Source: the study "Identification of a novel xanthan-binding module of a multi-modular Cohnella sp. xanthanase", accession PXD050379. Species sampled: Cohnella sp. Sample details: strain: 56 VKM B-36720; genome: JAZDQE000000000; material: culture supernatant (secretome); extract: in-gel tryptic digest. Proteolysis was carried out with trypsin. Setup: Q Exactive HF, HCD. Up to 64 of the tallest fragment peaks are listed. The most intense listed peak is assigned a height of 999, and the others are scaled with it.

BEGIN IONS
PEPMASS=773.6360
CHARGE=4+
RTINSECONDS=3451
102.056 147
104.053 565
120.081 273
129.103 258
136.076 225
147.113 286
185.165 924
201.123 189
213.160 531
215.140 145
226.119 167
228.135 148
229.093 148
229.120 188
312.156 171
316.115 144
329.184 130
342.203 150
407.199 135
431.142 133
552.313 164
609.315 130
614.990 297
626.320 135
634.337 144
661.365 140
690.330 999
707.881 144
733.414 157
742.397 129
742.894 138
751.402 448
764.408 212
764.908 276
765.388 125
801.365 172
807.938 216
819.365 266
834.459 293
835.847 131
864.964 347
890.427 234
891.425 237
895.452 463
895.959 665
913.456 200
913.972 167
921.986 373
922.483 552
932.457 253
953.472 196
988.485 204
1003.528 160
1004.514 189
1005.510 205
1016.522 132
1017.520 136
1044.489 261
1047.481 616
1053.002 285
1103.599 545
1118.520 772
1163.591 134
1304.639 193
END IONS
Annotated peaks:
147.11 y1
407.20 y3
690.33 y5
819.37 y6
932.46 y7
1047.48 y8
1118.52 y9
988.49 y25^3
1103.60 b9
552.31 b9^2
913.97 b16^2
129.10 y1-H2O
801.37 y6-H2O
226.12 b2-H2O
312.16 internal IN(-nh3)T
102.06 immonium E
104.05 immonium M
136.08 immonium Y
Peptide: KDIVDKYQIPIDSIN(-nh3)TM(ox)ADLEPWMEK
ID confidence: 30%
Other possibilities: none of these, probability 70%
Observed mass: 3090.515 Da